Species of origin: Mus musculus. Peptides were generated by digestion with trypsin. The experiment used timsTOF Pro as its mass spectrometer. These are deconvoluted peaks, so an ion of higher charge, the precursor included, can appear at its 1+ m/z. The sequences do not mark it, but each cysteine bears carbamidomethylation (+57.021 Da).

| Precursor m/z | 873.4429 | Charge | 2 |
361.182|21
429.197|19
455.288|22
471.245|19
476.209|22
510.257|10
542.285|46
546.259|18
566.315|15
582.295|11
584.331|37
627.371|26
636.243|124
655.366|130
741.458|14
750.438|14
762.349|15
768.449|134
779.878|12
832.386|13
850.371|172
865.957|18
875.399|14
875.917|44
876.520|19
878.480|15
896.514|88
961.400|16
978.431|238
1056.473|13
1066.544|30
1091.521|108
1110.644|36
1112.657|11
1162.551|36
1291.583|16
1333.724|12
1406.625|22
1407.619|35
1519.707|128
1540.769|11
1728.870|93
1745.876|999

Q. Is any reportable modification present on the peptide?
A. Yes. Reportable: hydroxyisobutyrylation on K9.

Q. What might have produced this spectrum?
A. LLIDEAIQK(+86.04)CDGER
Match confidence: 90%

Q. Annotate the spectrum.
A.
y3	361.182
int IDEA	429.197
b4	455.288
int LIDE	471.245
y4	476.209
y8^2	546.259
b5-H2O	566.315
b5	584.331
a6	627.371
y5	636.243
b6	655.366
b7-H2O	750.438
b7	768.449
y6	850.371
b8	896.514
y7-NH3	961.400
y7	978.431
y8	1091.521
b9	1110.644
y9	1162.551
y10	1291.583
y11	1406.625
y11+i	1407.619
y12	1519.707
p	1745.876

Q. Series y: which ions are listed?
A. y3, y4, y5, y6, y7, y8, y9, y10, y11 and y12.

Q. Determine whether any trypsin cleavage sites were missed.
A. No, none.

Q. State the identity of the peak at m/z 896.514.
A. The annotation at m/z 896.514 is b8, which stands for the first 8 residues (LLIDEAIQ), charge 1+.